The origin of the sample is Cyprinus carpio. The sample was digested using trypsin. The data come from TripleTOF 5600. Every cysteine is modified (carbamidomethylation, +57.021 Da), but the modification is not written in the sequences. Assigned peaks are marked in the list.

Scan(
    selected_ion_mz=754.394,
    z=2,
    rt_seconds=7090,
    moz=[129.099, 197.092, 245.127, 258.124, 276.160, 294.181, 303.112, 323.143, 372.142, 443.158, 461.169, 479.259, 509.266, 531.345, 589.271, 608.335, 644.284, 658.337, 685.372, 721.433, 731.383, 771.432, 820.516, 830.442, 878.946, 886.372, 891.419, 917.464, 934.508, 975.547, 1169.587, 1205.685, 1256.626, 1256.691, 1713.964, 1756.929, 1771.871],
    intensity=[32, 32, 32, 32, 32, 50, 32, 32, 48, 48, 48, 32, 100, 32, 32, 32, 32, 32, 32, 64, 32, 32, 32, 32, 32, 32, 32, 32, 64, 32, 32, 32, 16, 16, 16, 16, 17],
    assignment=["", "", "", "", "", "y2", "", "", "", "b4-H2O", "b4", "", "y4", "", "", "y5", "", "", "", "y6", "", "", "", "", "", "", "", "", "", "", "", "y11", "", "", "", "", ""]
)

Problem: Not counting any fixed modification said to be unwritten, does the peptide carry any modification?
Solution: Yes. What should be reported: acetylation on the N-terminus.

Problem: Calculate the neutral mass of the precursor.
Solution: 1506.773 Da, where the mass equals 2 times (m/z − 1.00728).

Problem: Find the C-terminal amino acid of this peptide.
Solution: Lysine, i.e. K.

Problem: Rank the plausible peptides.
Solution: (ac)-MESAINVLVSQFK
Confidence in the match: secure, 99%

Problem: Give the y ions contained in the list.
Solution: y2, y4, y5, y6 and y11.

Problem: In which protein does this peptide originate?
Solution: Protein S100-A11-like isoform X1 (LOC109093898, A0A9Q9VCX4), residues 1 to 13; number of other genes with the same peptide: 3.

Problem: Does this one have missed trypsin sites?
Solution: Zero.

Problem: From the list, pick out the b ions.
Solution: b4.